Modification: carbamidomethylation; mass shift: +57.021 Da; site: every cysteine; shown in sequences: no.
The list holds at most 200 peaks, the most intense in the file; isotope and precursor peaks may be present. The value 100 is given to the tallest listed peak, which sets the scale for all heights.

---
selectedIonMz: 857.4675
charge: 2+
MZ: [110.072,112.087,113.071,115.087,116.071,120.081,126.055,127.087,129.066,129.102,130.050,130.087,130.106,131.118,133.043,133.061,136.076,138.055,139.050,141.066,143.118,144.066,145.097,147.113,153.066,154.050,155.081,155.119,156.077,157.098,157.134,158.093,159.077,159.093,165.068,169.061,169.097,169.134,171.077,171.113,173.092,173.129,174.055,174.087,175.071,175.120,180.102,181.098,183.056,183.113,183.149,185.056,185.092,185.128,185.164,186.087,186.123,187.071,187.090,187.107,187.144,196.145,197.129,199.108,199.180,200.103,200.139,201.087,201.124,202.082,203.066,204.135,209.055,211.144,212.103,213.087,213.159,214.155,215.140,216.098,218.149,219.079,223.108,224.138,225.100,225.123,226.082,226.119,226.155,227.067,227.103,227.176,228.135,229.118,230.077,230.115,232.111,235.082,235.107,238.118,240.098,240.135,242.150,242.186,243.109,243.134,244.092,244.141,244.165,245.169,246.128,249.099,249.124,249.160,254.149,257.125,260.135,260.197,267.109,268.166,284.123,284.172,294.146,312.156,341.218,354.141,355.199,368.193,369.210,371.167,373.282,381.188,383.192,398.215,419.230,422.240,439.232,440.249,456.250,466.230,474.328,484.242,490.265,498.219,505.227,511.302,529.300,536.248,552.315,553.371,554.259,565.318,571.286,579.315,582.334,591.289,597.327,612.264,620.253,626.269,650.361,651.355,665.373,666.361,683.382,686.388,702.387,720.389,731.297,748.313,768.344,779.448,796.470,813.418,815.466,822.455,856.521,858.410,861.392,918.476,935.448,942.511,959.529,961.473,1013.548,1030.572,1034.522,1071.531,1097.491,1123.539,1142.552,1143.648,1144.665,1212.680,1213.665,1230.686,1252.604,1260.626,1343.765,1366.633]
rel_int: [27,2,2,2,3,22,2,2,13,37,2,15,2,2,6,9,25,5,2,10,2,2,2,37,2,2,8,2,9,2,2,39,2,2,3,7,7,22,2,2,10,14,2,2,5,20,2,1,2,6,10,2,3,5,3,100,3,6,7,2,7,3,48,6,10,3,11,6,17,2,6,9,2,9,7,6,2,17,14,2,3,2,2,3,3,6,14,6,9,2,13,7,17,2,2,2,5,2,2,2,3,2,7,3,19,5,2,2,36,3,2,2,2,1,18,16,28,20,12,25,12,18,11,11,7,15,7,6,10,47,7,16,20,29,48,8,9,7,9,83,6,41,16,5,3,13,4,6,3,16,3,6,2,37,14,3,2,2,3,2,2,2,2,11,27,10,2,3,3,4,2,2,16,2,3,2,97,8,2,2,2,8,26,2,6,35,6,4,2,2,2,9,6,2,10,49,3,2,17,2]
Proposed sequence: NAGQISLAYLTAINHK
Probability: 99%
Modified residues: none | Molecular formula: C76H124N22O23 | Calculated mass: 1712.9210 Da | Mass error: -0.3 ppm | Residues whose order the peaks leave open: N1-A2
Fragment assignments:
b2 186.09
y11 1230.69
internal LT-H2O 197.13
b4 371.17
a2 158.09
y1-H2O 129.10
y1 147.11
y9 1030.57
y3 398.22
immonium H 110.07
y6 683.38
y8 959.53
immonium Y 136.08
b3 243.11
y2 284.17
internal IS 201.12
internal IN 228.14
internal QI-CO 214.16
y12 1343.77
y3-NH3 381.19
internal AGQ 257.13
y7 796.47
b4-NH3 354.14
y1-NH3 130.09
y5 582.33
b3-NH3 226.08
internal LT 215.14
internal IS-CO 173.13
internal AG 129.07
y4 511.30
internal IN-CO 200.14
b7-H2O 666.36
y11-NH3 1213.67
internal TA 173.09
y10 1143.65
internal TA-H2O 155.08
y8-NH3 942.51
internal LT-CO 187.14
b2-NH3 169.06
b2 isotope 187.09
internal QI 242.15
internal IS-H2O 183.11
y5-NH3 565.32
b10-H2O 1013.55
internal LA 185.13
b6-NH3 554.26
b3-H2O 225.10
y6-H2O 665.37
y7-NH3 779.45
b6 571.29
y1-H2O isotope 130.11
y11-H2O 1212.68
internal LA-CO 157.13
internal TA-CO 145.10
internal AY 235.11
b9 918.48

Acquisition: Species listed for the study: Spodoptera frugiperda and Trichoplusia ni. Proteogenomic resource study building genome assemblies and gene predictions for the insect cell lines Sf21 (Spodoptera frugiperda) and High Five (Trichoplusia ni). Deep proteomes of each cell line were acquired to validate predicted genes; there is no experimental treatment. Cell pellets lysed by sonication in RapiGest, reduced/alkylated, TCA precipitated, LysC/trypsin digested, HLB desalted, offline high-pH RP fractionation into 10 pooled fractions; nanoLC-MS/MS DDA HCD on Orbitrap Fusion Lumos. Experimental condition: strain: Sf21; material: cells; extract: tryptic peptides, high pH reversed-phase prefractionated; method: MaxQuant Andromeda peak list, HCD FTMS. Enzymatic digestion was performed using trypsin. Note that fragments of known charge are reported as if singly charged.